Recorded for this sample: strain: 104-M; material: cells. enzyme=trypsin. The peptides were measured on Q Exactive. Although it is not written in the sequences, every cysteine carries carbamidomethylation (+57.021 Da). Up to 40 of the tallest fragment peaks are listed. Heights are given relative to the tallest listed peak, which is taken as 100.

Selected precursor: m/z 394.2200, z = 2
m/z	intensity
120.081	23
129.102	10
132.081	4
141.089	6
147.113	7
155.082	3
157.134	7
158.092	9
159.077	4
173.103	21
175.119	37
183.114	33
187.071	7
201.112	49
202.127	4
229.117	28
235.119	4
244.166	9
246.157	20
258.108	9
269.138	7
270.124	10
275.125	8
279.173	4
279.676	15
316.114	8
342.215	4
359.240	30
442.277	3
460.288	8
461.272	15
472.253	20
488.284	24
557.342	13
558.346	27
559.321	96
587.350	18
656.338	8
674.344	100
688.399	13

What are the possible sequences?
  LDAELAR, 99%

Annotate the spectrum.
y1-NH3 158.092; int DA-CO 159.077; y1 175.119; int DA 187.071; b2 229.117; y2 246.157; int DAE 316.114; y3-NH3 342.215; y3 359.240; y4 488.284; y5 559.321; y6-H2O 656.338; y6 674.344